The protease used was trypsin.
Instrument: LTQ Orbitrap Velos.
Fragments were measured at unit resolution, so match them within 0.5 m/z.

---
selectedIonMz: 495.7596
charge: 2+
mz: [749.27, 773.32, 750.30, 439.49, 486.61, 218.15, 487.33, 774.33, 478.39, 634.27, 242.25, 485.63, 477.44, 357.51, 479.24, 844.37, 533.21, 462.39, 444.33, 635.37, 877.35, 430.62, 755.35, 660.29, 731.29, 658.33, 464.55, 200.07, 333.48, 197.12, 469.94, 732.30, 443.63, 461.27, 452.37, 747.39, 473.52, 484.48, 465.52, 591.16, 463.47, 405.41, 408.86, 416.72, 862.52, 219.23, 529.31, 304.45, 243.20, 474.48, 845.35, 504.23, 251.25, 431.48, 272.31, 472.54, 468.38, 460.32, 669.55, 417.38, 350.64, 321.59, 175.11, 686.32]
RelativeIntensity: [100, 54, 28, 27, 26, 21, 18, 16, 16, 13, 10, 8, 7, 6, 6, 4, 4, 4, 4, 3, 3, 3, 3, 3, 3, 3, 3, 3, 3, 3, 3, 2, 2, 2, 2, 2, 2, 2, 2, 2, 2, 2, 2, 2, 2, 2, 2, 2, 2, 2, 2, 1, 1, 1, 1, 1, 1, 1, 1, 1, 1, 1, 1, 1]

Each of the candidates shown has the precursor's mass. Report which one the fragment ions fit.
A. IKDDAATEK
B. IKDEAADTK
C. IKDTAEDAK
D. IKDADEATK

Best fit: C

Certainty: confident
Fragment ions: {"y2-H2O": 200.07, "y2": 218.15, "b2": 242.25, "y8^2+": 439.49, "precursor-H2O^2+": 486.61, "y5": 533.21, "y6": 634.27, "y6 isotope": 635.37, "b6": 658.33, "y7-H2O": 731.29, "y7": 749.27, "y7 isotope": 750.30, "b7-H2O": 755.35, "b7": 773.32, "b7 isotope": 774.33, "b8": 844.37, "b8 isotope": 845.35, "y8": 877.35}